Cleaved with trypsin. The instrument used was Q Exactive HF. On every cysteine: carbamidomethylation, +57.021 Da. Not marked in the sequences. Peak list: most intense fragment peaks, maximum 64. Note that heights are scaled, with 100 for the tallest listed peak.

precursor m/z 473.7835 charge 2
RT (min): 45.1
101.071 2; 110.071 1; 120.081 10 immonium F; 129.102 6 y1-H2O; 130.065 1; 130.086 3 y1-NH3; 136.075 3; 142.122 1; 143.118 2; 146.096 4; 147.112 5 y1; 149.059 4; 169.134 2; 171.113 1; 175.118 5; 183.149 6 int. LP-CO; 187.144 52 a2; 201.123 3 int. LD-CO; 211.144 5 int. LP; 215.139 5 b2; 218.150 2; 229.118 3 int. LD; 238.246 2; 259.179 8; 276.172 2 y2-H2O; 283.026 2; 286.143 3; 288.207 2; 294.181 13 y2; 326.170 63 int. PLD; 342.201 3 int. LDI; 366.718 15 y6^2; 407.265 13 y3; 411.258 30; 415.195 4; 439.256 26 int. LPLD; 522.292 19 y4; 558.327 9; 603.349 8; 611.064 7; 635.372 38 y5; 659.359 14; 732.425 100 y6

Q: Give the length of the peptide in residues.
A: 8 residues in total.

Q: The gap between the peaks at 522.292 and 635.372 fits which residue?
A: They sit 113.080 apart, and that matches leucine or isoleucine (L/I) (residue mass 113.084).

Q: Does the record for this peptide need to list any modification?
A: No modifications to list.

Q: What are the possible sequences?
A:
1. TLPLDIFK 99%

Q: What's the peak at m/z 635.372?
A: m/z 635.372, ion y5, the last 5 residues (LDIFK), charge 1+.

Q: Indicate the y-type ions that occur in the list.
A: y1, y2, y3, y4, y5 and y6.